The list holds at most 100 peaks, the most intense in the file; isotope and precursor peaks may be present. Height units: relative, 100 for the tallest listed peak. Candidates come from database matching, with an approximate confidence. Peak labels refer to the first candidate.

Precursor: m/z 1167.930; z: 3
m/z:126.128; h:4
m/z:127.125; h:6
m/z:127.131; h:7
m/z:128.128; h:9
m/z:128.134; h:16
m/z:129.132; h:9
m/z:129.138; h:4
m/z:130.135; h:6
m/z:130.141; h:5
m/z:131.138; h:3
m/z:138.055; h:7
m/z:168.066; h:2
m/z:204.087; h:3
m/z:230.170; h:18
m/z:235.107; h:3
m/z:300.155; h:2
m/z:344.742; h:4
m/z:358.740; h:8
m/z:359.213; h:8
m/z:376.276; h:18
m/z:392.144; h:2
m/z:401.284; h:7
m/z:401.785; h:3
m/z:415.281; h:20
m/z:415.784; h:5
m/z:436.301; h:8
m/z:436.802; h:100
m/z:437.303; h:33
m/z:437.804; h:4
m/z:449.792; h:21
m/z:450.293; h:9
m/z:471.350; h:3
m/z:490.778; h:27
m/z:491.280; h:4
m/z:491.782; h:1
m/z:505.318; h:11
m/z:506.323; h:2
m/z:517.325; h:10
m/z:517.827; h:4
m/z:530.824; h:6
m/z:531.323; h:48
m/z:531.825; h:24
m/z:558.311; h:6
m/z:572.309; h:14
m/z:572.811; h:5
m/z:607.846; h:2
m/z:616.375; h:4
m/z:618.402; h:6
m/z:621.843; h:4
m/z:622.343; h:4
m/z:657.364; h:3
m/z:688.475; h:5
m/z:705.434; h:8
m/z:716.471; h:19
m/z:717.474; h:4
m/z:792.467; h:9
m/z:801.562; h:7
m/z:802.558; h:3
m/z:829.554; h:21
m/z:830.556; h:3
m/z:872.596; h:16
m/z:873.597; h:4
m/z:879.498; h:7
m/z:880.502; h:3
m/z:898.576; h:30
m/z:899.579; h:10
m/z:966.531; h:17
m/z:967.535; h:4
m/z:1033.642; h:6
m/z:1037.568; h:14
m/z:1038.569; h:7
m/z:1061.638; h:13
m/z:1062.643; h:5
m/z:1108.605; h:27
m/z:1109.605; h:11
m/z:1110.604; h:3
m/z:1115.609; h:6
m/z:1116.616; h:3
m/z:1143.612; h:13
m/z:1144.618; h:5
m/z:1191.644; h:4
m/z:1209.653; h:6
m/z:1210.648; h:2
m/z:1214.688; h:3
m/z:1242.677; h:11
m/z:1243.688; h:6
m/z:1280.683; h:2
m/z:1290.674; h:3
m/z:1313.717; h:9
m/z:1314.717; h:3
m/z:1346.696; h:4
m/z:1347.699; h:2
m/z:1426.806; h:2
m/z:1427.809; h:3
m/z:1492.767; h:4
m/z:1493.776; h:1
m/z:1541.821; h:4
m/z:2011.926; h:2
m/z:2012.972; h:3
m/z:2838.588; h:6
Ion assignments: tag reporter 126.128, tag reporter 127.125, tag reporter 127.131, tag reporter 128.128, tag reporter 128.134, tag reporter 129.132, tag reporter 129.138, tag reporter 130.135, tag reporter 130.141, tag reporter 131.138, intact tag 230.170, ALD internal 300.155, b2^2+ 358.740, b1 359.213, y1 376.276, DFE internal 392.144, b3^2+ 415.281, b3^2+ isotope 415.784, K(tmt)L internal 471.350, b4^2+ 490.778, b4^2+ isotope 491.280, b4^2+ 2nd isotope 491.782, y2 505.318, y2 isotope 506.323, b5^2+ 572.309, b5^2+ isotope 572.811, y3 618.402, b6^2+ 621.843, K(tmt)LC(triox) internal 622.343, b7^2+ 657.364, a2 688.475, y4 705.434, b2 716.471, b2 isotope 717.474, y5 792.467, a3 801.562, b3 829.554, b3 isotope 830.556, y6 879.498, y6 isotope 880.502, y7 966.531, y7 isotope 967.535, y8 1037.568, y8 isotope 1038.569, y9 1108.605, y9 isotope 1109.605, y9 2nd isotope 1110.604, a5 1115.609, a5 isotope 1116.616, b5 1143.612, b5 isotope 1144.618, y10-H2O 1191.644, y10 1209.653, y10 isotope 1210.648, a6 1214.688, b6 1242.677, b6 isotope 1243.688, y11 1280.683, b7 1313.717, b7 isotope 1314.717, b8 1426.806, b8 isotope 1427.809, y13-CH4SO 1492.767, y13-CH4SO isotope 1493.776, b9 1541.821
Proposed peptide: (tmt)-EK(tmt)LC(triox)YVALDFEQEM(ox)ATAASSSSLEK(tmt)
Assignment confidence: probable, 90%
Other candidates: n/a
PTMs: a TMT 6/10/11-plex tag on the N-terminus, a TMT 6/10/11-plex tag on K2, trioxidation on C4, oxidation on M14 and a TMT 6/10/11-plex tag on K25
Chemical formula: C142[13C]12H248N31[15N]3O53S2
Calculated monoisotopic mass: 3500.7511 Da
Share of listed intensity explained: 54%
Backbone bonds with an ion: 20 of 24

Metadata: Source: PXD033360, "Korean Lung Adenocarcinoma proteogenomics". Sample source (organism): Homo sapiens. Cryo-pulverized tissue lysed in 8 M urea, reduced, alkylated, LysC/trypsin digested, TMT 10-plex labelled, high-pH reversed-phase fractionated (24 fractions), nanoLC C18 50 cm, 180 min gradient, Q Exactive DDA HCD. Recorded for this sample: material: lung tissue; clinical group: never-smoker lung adenocarcinoma without EGFR or ALK alteration; extract: tryptic peptides, high-pH reversed-phase fraction, global proteome; fraction: 11. Cleaved with trypsin. The measurements used Q Exactive as the mass spectrometer and HCD for fragmentation.